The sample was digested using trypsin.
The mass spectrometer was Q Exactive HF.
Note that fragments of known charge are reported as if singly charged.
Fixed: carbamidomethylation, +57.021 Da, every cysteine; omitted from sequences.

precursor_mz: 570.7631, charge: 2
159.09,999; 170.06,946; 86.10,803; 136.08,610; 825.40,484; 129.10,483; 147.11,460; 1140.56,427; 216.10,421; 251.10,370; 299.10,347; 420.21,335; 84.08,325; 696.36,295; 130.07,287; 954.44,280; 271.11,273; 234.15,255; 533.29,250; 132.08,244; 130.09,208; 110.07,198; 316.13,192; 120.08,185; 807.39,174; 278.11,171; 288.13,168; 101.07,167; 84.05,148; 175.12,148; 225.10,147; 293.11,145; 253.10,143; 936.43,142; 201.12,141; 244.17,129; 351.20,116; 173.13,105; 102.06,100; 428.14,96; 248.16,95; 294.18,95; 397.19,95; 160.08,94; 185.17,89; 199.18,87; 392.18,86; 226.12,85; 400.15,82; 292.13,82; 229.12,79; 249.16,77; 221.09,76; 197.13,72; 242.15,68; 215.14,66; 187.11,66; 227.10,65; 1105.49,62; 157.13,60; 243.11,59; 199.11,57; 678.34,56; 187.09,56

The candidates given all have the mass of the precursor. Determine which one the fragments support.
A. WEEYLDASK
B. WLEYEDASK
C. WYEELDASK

Option: A; peptide: WEEYLDASK.

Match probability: 99%
Assigned peaks: 159.09: Imm-W; 86.10: Imm-L/I; 136.08: Imm-Y; 825.40: y7; 129.10: y1-H2O; 147.11: y1; 420.21: y4; 84.08: Imm-K-NH3; 696.36: y6; 954.44: y8; 234.15: y2; 533.29: y5; 130.09: y1-NH3; 316.13: b2; 807.39: y7-H2O; 288.13: a2; 84.05: Imm-E-H2O; 293.11: int(EY); 936.43: y8-H2O; 201.12: int(LD-CO); 102.06: Imm-E; 392.18: int(YLD); 229.12: int(LD); 678.34: y6-H2O